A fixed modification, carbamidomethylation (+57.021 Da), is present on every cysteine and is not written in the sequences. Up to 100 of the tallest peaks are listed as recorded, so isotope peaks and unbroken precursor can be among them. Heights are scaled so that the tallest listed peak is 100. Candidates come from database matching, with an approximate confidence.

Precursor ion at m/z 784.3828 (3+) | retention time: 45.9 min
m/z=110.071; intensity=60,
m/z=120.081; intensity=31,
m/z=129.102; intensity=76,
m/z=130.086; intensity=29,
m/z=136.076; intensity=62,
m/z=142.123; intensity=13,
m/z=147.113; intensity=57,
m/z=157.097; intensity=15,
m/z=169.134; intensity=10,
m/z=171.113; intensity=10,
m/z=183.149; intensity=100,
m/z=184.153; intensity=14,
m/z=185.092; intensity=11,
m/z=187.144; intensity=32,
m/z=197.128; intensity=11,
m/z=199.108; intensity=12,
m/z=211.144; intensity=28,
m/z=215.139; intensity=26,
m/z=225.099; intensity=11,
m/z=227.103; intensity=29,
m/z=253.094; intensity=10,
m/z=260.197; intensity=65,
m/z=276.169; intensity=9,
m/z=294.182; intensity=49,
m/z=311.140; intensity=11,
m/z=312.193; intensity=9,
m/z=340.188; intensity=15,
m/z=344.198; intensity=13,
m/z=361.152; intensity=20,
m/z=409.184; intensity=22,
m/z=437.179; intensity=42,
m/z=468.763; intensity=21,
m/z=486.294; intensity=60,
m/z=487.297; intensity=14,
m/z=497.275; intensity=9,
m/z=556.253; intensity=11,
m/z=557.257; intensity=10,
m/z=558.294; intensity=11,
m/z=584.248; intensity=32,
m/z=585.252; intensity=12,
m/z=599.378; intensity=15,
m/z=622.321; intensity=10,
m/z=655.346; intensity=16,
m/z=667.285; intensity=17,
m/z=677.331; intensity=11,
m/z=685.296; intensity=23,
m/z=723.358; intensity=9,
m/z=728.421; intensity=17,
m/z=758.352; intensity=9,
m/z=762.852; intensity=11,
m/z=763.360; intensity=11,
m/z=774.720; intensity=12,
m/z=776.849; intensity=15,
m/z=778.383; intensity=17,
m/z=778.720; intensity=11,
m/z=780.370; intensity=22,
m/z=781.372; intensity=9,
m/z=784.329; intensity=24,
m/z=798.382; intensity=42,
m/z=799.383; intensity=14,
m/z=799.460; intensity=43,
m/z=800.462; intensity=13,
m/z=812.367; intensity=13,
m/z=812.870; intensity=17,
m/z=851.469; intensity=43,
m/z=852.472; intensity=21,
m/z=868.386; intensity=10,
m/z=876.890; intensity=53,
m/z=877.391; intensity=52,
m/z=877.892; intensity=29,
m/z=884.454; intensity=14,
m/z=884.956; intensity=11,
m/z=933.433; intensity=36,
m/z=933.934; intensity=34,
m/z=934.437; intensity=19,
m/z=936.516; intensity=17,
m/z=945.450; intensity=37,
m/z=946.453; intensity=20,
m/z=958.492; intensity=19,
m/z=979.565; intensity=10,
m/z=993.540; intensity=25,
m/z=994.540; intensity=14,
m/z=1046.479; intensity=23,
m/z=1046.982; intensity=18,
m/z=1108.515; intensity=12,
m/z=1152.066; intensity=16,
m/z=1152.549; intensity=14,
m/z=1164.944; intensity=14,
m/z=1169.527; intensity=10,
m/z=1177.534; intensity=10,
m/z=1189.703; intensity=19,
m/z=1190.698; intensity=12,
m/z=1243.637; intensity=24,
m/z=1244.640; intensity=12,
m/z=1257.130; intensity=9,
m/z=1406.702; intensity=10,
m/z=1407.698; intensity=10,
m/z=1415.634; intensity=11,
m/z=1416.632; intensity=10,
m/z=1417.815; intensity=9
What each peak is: 147.113 [y1], 260.197 [y2], 486.294 [y4], 599.378 [y5], 728.421 [y6], 799.460 [y7], 936.516 [y8], 468.763 [y8 2+], 993.540 [y9], 497.275 [y9 2+], 1243.637 [y11], 622.321 [y11 2+], 1406.702 [y12], 884.454 [y15 2+], 185.092 [b2], 437.179 [b4], 584.248 [b5], 685.296 [b6], 798.382 [b7], 945.450 [b8], 1108.515 [b9], 1415.634 [b12], 776.849 [b13 2+], 812.367 [b14 2+], 876.890 [b15 2+], 933.433 [b16 2+], 1046.479 [b18 2+], 129.102 [y1-H2O], 130.086 [y1-NH3], 667.285 [b6-H2O], 780.370 [b7-H2O], 1177.534 [b10-H2O], 157.097 [a2], 409.184 [a4], 556.253 [a5], 778.383 [prec-H2O 3+], 183.149 [LP-CO internal], 187.144 [TL-CO internal], 197.128 [TL-H2O internal], 199.108 [PE-CO internal], 211.144 [LP internal], 215.139 [TL internal], 225.099 [DH-CO internal], 227.103 [PE internal], 253.094 [DH internal], 311.140 [FY internal], 340.188 [ELP internal], 110.071 [imm H], 120.081 [imm F], 136.076 [imm Y], 184.153 [LP-CO internal isotope], 487.297 [y4 isotope], 585.252 [b5 isotope], 778.720 [prec-H2O 3+ isotope], 781.372 [b7-H2O isotope], 799.383 [b7 isotope], 800.462 [y7 isotope], 812.870 [b14 2+ isotope], 877.391 [b15 2+ isotope], 877.892 [b15 2+ 2nd isotope], 884.956 [y15 2+ isotope], 933.934 [b16 2+ isotope], 934.437 [b16 2+ 2nd isotope], 946.453 [b8 isotope], 994.540 [y9 isotope], 1046.982 [b18 2+ isotope], 1244.640 [y11 isotope], 1407.698 [y12 isotope], 1416.632 [b12 isotope]
Sequence: (+26.02)-SADHFTLFYSYGHAELPEIK [65%]
Neutral mass: 2350.127 Da

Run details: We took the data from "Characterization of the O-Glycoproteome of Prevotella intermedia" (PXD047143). The sample originates from Prevotella intermedia ATCC 25611 = DSM 20706. Experimental condition: strain: ATCC 25611. The protein sample was treated with trypsin for digestion. Instrument | Orbitrap Fusion Lumos.